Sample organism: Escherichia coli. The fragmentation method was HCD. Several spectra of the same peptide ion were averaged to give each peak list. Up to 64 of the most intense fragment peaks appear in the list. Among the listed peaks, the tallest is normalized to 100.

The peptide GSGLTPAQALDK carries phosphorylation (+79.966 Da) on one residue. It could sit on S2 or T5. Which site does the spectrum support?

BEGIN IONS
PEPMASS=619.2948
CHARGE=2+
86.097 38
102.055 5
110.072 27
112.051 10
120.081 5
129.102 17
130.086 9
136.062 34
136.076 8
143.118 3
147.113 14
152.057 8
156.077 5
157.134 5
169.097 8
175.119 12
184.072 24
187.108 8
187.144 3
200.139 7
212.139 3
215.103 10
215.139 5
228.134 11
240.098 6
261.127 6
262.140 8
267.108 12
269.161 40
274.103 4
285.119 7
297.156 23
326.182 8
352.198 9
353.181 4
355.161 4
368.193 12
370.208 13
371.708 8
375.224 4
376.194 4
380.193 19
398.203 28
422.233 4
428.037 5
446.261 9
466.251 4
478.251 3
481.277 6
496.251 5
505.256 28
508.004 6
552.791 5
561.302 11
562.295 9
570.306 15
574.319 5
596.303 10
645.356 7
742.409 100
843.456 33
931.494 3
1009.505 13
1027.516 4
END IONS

y8++ at 422.233 and y8 at 843.456 can be explained by S2 but not by T5. Assigned site S2: GS[Phospho]GLTPAQALDK.

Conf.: 99%
Assigned peaks: {"742.409": "y7", "86.097": "imm L/I", "843.456": "y8", "398.203": "b5-H3PO4", "184.072": "b3-H3PO4", "297.156": "b4-H3PO4", "129.102": "y1-H2O", "570.306": "precursor-H3PO4++", "147.113": "y1", "368.193": "internal PAQA", "596.303": "internal PAQALD", "130.086": "y1-NH3", "446.261": "y4", "371.708": "y7++", "262.140": "y2", "169.097": "internal PA", "645.356": "y6", "481.277": "internal PAQAL", "574.319": "y5", "215.139": "internal LT", "375.224": "y3", "422.233": "y8++", "187.144": "internal LT-CO"}